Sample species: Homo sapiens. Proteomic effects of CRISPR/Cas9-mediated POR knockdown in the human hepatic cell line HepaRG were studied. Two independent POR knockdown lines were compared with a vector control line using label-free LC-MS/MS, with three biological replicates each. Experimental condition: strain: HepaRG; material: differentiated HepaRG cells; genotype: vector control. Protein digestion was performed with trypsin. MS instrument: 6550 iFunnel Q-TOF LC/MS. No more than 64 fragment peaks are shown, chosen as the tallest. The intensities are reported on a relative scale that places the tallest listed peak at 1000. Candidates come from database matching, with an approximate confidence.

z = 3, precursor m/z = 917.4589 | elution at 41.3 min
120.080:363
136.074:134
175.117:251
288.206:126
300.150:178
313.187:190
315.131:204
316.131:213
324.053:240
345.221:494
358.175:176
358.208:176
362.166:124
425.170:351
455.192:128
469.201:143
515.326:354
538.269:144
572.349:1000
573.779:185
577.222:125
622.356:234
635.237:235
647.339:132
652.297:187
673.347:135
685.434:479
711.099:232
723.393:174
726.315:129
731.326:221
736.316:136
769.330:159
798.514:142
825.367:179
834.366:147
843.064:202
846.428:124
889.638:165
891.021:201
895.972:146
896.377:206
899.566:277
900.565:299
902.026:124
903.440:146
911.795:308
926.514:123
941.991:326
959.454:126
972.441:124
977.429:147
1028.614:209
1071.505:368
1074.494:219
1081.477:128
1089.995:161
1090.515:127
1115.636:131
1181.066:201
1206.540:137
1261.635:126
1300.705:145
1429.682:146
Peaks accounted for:
y1	175.117
y2	288.206
y3	345.221
y5	515.326
y6	572.349
y7	685.434
y8	798.514
y9	899.566
y10	1028.614
y11	1115.636
y12++	622.356
y13	1300.705
b4	425.170
b5	538.269
b8	825.367
b9	972.441
b10	1071.505
b20++	1089.995
b7-H2O	736.316
b12-H2O++	652.297
b20-NH3++	1081.477
precursor-NH3+++	911.795
internal-EGQ	315.131
Imm-F	120.080
Imm-Y	136.074
y9 isotope	900.565
Peptide candidates:
- GHTEIDTAFVYSEGQSETILGGLGLR [very strong, 98%]
Modified residues: none | Cleavages seen: 17 of 25 | Taxon: Homo sapiens | Stretches of unproven order: G1-E4, D6-A8, Y11-E13, G22-L23